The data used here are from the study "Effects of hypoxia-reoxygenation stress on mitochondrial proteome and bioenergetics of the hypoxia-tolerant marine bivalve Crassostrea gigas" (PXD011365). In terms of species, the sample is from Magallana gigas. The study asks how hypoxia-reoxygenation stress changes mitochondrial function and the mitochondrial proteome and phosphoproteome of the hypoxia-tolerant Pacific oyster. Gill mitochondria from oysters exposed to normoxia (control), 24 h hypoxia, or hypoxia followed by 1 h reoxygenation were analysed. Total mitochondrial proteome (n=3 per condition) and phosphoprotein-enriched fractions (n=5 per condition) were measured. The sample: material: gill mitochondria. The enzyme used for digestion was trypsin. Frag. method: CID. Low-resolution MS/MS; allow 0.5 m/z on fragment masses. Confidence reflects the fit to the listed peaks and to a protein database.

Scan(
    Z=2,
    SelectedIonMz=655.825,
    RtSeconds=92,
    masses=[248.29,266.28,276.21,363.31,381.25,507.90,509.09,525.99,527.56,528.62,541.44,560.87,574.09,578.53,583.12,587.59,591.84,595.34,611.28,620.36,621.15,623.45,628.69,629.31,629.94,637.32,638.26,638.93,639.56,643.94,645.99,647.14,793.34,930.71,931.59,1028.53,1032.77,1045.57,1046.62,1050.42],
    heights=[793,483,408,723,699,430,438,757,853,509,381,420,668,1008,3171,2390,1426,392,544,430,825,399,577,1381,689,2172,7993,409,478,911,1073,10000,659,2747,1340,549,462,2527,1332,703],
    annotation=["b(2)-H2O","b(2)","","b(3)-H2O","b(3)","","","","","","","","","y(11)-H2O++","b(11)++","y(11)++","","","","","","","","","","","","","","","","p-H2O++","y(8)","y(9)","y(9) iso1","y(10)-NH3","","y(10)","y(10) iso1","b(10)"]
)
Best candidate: HKDHSTTGSVNK
Posterior probability: 99%
Modifications: none | Molecular formula: C53H87N19O20 | Calculated mass: 1309.6375 Da | Explained intensity: 54% | Backbone bonds with an ion: 6 of 11 | Observed mass: 1309.635 Da | Order not fixed by the main ion series: S5-V10